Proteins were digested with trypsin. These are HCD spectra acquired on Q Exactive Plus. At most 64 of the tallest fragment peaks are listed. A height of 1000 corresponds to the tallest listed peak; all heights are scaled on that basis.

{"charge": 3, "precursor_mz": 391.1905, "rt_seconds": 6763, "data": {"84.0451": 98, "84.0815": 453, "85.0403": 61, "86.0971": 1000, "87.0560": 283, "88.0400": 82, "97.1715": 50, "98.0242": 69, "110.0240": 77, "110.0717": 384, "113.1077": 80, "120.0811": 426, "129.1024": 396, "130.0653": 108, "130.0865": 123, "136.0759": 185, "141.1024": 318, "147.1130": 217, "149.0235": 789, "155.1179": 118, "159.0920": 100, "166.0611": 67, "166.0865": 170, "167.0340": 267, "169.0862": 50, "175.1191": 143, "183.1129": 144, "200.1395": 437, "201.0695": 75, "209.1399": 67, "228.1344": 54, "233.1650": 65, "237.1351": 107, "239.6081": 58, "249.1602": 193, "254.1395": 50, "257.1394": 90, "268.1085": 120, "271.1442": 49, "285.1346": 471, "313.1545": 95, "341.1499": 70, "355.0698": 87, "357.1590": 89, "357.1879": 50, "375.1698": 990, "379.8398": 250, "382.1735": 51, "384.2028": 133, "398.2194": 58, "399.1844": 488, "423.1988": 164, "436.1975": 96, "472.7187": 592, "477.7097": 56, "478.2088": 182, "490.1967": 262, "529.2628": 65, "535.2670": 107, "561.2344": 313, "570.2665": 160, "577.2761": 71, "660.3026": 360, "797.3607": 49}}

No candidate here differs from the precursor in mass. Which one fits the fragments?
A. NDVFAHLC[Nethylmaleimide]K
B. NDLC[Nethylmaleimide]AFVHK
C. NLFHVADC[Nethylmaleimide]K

C
Counting the matched b and y ions gives 4 for A, 2 for B and 10 for C.

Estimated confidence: 0.99
Ions assigned:
86.0971 immonium L/I
375.1698 y2+
472.7187 y7++
399.1844 y6++
285.1346 internal FH
84.0815 immonium K-NH3
200.1395 a2+
120.0811 immonium F
129.1024 y1-H2O+
110.0717 immonium H
660.3026 y5+
561.2344 y4+
87.0560 a1+
490.1967 y3+
147.1130 y1+
423.1988 internal HVAD
384.2028 internal FHV
130.0865 y1-NH3+
237.1351 internal HV
257.1394 internal FH-CO
357.1590 y2-H2O+
88.0400 immonium D
209.1399 internal HV-CO
529.2628 y8++
398.2194 internal LFH
228.1344 b2+
797.3607 y6+